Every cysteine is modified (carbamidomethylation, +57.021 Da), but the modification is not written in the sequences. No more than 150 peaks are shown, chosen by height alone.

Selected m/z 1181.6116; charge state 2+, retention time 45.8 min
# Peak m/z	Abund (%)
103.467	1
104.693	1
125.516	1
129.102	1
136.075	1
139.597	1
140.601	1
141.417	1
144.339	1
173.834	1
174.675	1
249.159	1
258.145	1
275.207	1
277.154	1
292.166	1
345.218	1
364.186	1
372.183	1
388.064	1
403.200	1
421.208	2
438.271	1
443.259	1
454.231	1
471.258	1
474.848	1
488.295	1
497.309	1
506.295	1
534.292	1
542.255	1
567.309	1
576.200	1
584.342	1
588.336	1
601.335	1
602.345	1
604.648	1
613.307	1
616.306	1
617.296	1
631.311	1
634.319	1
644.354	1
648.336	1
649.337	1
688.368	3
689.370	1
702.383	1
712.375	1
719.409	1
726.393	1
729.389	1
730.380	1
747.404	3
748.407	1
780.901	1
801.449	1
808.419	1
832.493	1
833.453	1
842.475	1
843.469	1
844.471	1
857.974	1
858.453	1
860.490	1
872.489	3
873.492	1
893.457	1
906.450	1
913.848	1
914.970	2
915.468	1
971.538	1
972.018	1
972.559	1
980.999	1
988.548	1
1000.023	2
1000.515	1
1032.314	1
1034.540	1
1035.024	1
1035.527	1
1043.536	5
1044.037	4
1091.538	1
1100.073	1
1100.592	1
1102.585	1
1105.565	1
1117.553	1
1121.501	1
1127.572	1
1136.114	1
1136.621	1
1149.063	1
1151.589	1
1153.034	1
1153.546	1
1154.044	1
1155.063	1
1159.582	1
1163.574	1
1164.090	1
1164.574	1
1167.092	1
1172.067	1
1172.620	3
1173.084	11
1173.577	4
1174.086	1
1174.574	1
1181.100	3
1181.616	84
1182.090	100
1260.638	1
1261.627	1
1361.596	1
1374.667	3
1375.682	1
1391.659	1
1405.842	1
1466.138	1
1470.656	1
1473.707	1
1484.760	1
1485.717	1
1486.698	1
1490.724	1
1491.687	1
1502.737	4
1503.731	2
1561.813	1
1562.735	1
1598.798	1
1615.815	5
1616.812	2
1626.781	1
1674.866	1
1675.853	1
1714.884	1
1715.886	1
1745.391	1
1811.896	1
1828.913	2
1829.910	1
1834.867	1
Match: YLSGINVLQNCEVALSYYKK
Confidence: 99%
Cleavages seen: 18 of 19 | Observed mass: 2361.209 Da | Order taken from the database: none
Fragment assignments:
275.207 → y2
438.271 → y3
601.335 → y4
688.368 → y5
801.449 → y6
872.489 → y7
1100.592 → y9
1260.638 → y10
1374.667 → y11
1502.737 → y12
1615.815 → y13
808.419 → y13 2+
1714.884 → y14
1828.913 → y15
914.970 → y15 2+
1000.023 → y17 2+
1043.536 → y18 2+
1100.073 → y19 2+
277.154 → b2
364.186 → b3
421.208 → b4
534.292 → b5
648.336 → b6
747.404 → b7
860.490 → b8
988.548 → b9
1102.585 → b10
1391.659 → b12
1490.724 → b13
1674.866 → b15
129.102 → y1-H2O
1485.717 → y12-NH3
1598.798 → y13-NH3
1811.896 → y15-NH3
906.450 → y15-NH3 2+
1034.540 → y18-H2O 2+
1035.024 → y18-NH3 2+
403.200 → b4-H2O
631.311 → b6-NH3
729.389 → b7-H2O
730.380 → b7-NH3
842.475 → b8-H2O
843.469 → b8-NH3
1473.707 → b13-NH3
249.159 → a2
506.295 → a5
719.409 → a7
832.493 → a8
1172.620 → precursor-H2O 2+
1173.084 → precursor-NH3 2+
1181.616 → precursor 2+
258.145 → int LSG
292.166 → int YK
136.075 → Y immonium
649.337 → b6 iso1
689.370 → y5 iso1
748.407 → b7 iso1
844.471 → b8-NH3 iso1
873.492 → y7 iso1
915.468 → y15 2+ iso1
1035.527 → y18-NH3 2+ iso1
1044.037 → y18 2+ iso1
1173.577 → precursor-NH3 2+ iso1
1174.086 → precursor-NH3 2+ iso2
1375.682 → y11 iso1
1503.731 → y12 iso1
1616.812 → y13 iso1
1715.886 → y14 iso1
1829.910 → y15 iso1

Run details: Sample conditions: run type: standard. Precursors were fragmented using HCD. Origin: chemical peptide synthesis.